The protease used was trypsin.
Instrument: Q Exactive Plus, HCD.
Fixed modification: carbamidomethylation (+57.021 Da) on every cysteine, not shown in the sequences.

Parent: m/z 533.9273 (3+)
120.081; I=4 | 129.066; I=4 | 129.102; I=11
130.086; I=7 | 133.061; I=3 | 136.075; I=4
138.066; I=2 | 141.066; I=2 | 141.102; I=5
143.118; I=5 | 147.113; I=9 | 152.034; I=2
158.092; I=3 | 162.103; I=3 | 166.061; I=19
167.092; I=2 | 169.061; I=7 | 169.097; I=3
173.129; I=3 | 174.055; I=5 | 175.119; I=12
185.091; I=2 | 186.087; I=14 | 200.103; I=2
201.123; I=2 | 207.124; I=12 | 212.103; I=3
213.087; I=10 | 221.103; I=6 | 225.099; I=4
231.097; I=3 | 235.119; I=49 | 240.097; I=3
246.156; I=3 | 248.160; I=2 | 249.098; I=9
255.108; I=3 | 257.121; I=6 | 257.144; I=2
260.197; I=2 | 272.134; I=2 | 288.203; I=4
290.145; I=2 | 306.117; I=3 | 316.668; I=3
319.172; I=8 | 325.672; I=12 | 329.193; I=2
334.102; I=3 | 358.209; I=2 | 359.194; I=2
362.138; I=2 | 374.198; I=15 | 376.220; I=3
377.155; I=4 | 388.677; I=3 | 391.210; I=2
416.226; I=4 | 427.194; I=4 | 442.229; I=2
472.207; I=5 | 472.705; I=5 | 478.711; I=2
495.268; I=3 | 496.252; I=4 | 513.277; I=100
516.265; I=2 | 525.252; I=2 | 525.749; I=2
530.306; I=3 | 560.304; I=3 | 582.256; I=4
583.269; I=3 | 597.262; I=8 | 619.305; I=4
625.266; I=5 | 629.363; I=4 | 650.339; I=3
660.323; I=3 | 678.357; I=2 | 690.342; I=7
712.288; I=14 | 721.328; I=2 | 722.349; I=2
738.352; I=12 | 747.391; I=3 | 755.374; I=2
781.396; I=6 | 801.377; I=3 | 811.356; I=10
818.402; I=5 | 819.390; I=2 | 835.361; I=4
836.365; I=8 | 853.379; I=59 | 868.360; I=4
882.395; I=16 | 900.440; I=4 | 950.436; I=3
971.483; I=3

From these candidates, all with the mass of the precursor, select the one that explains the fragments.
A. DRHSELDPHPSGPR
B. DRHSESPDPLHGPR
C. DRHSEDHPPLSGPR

A (DRHSELDPHPSGPR). b and y ion matches: 15 for A, 5 for B and 5 for C.

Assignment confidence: 0.99
Identified fragments:
513.277 → y5
853.379 → b7
235.119 → int PH
374.198 → y7++
207.124 → int PH-CO
175.119 → y1
325.672 → y6++
738.352 → b6
213.087 → int DP
625.266 → b5
496.252 → y5-NH3
427.194 → b7++
416.226 → y4
835.361 → b7-H2O
225.099 → int HS
158.092 → y1-NH3
650.339 → y6
255.108 → b2-NH3
747.391 → y7
495.268 → y5-H2O
950.436 → b8
316.668 → y6-H2O++
721.328 → b6-NH3
257.144 → y5++
272.134 → b2
200.103 → y4-NH3++
329.193 → y3
185.091 → int PS